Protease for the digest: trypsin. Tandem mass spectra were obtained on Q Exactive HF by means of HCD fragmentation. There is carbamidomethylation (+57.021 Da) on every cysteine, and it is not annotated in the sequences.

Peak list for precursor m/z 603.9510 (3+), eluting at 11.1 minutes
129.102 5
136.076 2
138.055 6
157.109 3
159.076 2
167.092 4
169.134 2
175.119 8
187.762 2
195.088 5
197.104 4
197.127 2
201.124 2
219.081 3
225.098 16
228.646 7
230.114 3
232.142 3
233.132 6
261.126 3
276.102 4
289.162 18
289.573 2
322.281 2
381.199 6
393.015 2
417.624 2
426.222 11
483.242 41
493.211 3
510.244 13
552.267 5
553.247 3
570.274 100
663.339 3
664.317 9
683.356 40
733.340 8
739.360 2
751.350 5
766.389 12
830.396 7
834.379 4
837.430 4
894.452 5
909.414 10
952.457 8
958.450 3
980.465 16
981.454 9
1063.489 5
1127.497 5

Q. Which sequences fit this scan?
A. SHREPGSTGAM(ox)ISGHGGR
Probability correct: 99%
Not ruled out: -

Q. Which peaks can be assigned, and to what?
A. y1-18 at 157.109 | internal TG at 159.076 | internal GH-28 at 167.092 | y1 at 175.119 | internal GH at 195.088 | a2 at 197.104 | internal IS at 201.124 | internal AM(ox) at 219.081 | b2 at 225.098 | internal TGA at 230.114 | y2 at 232.142 | internal M(ox)I-28 at 233.132 | internal M(ox)I at 261.126 | internal GAM(ox) at 276.102 | y3 at 289.162 | b3 at 381.199 | y4 at 426.222 | y5 at 483.242 | b4-17 at 493.211 | b4 at 510.244 | y6-18 at 552.267 | y6-17 at 553.247 | y6 at 570.274 | b6 at 664.317 | y7 at 683.356 | b7-18 at 733.340 | b7 at 751.350 | y8 at 830.396 | b8-18 at 834.379 | y9-64 at 837.430 | y10-64 at 894.452 | b9 at 909.414 | a10 at 952.457 | y10 at 958.450 | b10 at 980.465 | b11-64 at 1063.489 | b11 at 1127.497

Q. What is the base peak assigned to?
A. m/z 570.274 represents y6, namely the last 6 residues (SGHGGR), charge 1+.

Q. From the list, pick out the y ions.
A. y1, y2, y3, y4, y5, y6, y7, y8 and y10.

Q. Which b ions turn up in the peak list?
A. b2, b3, b4, b6, b7, b9, b10 and b11.